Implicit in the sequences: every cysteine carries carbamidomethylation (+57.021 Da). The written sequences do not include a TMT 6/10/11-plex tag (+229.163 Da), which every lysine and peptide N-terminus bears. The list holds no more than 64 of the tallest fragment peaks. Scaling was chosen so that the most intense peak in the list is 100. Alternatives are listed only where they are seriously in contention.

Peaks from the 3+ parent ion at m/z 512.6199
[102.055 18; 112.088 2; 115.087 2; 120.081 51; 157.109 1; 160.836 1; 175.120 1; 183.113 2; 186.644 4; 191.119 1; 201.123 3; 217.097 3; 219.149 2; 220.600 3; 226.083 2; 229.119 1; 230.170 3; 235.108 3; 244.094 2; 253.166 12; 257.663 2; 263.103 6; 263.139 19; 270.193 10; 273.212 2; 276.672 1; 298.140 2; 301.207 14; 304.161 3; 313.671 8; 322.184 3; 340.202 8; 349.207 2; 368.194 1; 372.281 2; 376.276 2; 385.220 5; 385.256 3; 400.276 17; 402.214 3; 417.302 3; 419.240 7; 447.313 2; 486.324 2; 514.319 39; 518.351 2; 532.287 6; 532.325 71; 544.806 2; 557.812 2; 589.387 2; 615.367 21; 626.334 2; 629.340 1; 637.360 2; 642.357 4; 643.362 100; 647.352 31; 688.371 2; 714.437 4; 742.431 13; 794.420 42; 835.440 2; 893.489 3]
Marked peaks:
  263.139 y2 +PF
  419.240 y3 +R
  532.325 y4 +L
  647.352 y5 +D
  794.420 y6 +F
  893.489 y7 +V
  301.207 b1 +A
  400.276 b2 +V
  514.319 b3 +N
  643.362 b4 +E
  742.431 b5 +V
  637.360 b9(2+)
  402.214 y3-NH3
  629.340 y5-H2O
  626.334 b4-NH3
  273.212 a1
  372.281 a2
  486.324 a3
  615.367 a4
  714.437 a5
  201.123 internal EV-CO
  226.083 internal NE-H2O
  229.119 internal EV
  235.108 internal FD-CO
  244.094 internal NE
  263.103 internal FD
  270.193 internal LR
  385.220 internal DLR
  532.287 internal FDLR
  102.055 imm. E
  112.088 imm. R-NH3
  120.081 imm. F
  230.170 intact tag
Peptide: AVNEVFDLRPF
Certainty: very strong
Next best: none
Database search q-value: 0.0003
Protein: S-adenosylmethionine synthase (metK, A0A6P1ZJX8)
Termini: one end was not made by the enzyme

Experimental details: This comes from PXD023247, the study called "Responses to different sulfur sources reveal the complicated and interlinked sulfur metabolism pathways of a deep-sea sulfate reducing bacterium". Sampled organism(s): Oceanidesulfovibrio marinus. Proteins were proteolysed with trypsin. The mass spectrometer used was Q Exactive Plus, with HCD as the fragmentation method.